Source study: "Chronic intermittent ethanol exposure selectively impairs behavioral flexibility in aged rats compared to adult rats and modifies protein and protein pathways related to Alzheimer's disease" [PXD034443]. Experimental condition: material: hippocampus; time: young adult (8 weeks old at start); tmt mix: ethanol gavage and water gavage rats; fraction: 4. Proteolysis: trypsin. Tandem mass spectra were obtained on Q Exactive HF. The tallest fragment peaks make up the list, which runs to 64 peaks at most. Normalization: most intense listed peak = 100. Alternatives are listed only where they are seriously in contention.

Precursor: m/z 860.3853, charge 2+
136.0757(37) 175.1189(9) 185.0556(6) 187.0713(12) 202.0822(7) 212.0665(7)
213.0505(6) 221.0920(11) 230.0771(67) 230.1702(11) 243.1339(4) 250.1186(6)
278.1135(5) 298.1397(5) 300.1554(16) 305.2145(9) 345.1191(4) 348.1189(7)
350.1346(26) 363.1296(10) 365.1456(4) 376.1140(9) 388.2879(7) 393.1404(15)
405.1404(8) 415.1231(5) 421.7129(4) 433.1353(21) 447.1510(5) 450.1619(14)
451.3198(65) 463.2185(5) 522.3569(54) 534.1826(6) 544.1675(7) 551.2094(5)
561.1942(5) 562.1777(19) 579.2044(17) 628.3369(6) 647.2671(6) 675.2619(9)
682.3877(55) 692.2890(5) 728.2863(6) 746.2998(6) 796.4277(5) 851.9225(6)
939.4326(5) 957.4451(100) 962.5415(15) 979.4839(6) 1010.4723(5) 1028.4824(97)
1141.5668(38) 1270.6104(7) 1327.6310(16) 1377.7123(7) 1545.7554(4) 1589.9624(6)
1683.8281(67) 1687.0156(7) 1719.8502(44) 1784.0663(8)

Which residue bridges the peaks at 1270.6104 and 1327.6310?
The spacing of 57.0206 matches glycine (G), whose residue mass is 57.0215.

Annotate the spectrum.
451.3198 is y1, 522.3569 is y2, 682.3877 is y3, 957.4451 is y5, 1028.4824 is y6, 1141.5668 is y7, 1270.6104 is y8, 1327.6310 is y9, 230.0771 is b2, 393.1404 is b3, 450.1619 is b4, 579.2044 is b5, 692.2890 is b6, 939.4326 is y5-H2O, 1010.4723 is y6-H2O, 212.0665 is b2-H2O, 213.0505 is b2-NH3, 376.1140 is b3-NH3, 433.1353 is b4-NH3, 561.1942 is b5-H2O, 562.1777 is b5-NH3, 675.2619 is b6-NH3, 746.2998 is b7-NH3, 202.0822 is a2, 365.1456 is a3, 551.2094 is a5, 187.0713 is internal GE, 221.0920 is internal YG, 243.1339 is internal EL, 250.1186 is internal NY-CO, 278.1135 is internal NY, 300.1554 is internal GEL, 350.1346 is internal YGE, 463.2185 is internal YGEL, 136.0757 is immonium Y, 305.2145 is tag ion

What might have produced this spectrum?
DNYGELADC[Carbamidomethyl]C[Carbamidomethyl]AK[TMTpro] (near certain)

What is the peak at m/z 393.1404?
The peak at m/z 393.1404 is b3: the first 3 residues (DNY), charge 1+.

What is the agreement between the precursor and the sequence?
Theoretical m/z = 860.3855, thus error = -0.2 ppm.